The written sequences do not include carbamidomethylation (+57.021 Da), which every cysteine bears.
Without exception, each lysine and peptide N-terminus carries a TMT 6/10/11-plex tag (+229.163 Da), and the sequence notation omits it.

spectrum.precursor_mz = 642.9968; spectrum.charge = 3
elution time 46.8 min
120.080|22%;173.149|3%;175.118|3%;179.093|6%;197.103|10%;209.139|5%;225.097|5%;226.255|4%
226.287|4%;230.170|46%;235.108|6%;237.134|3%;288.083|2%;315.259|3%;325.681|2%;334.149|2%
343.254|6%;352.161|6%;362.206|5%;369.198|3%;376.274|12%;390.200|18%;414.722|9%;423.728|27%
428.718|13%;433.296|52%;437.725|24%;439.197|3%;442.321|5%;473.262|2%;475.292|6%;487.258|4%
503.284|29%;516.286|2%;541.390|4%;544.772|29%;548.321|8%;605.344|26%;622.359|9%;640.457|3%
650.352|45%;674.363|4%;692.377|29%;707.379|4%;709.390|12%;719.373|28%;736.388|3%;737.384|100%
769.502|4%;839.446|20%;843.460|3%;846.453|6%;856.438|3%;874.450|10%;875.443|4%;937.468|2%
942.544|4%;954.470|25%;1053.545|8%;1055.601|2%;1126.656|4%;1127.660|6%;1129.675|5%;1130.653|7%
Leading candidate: CLFSHVDFSGDGK
Match probability: 99%
PTMs: only the fixed ones | Elemental formula: C80[13C]8H133N19[15N]2O25S | Mass error: -1.3 ppm | Intensity explained: 82% | Bond coverage: 12 of 12 | Protein's organism: Homo sapiens
Identified fragments:
120.080|22% "F immonium";173.149|3% "unknown";175.118|3% "unknown";179.093|6% "unknown";197.103|10% "int SH-28";209.139|5% "int HV-28";225.097|5% "int SH";226.255|4% "unknown"
226.287|4% "unknown";230.170|46% "cleaved tag";235.108|6% "int FS";237.134|3% "int HV";288.083|2% "unknown";315.259|3% "unknown";325.681|2% "unknown";334.149|2% "unknown"
343.254|6% "unknown";352.161|6% "int HVD";362.206|5% "a1";369.198|3% "unknown";376.274|12% "y1";390.200|18% "b1";414.722|9% "unknown";423.728|27% "unknown"
428.718|13% "b5-18^2+";433.296|52% "y2";437.725|24% "b5^2+";439.197|3% "unknown";442.321|5% "unknown";473.262|2% "unknown";475.292|6% "a2";487.258|4% "b6^2+"
503.284|29% "b2";516.286|2% "unknown";541.390|4% "unknown";544.772|29% "b7^2+";548.321|8% "y3";605.344|26% "y4";622.359|9% "a3";640.457|3% "unknown"
650.352|45% "b3";674.363|4% "y5-18";692.377|29% "y5";707.379|4% "unknown";709.390|12% "a4";719.373|28% "b4-18";736.388|3% "unknown";737.384|100% "b4"
769.502|4% "unknown";839.446|20% "y6";843.460|3% "unknown";846.453|6% "a5";856.438|3% "b5-18";874.450|10% "b5";875.443|4% "unknown";937.468|2% "unknown"
942.544|4% "unknown";954.470|25% "y7";1053.545|8% "y8";1055.601|2% "unknown";1126.656|4% "unknown";1127.660|6% "unknown";1129.675|5% "unknown";1130.653|7% "unknown"

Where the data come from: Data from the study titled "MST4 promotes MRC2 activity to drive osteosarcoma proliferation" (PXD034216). The sample was taken from Homo sapiens. Sample details: strain: SaOS-2; material: osteosarcoma cells; tmt mix: MST4 overexpression and empty vector control, three replicates each. The peptides come from proteins digested with trypsin. Spectra from Orbitrap Fusion, fragmentation method HCD.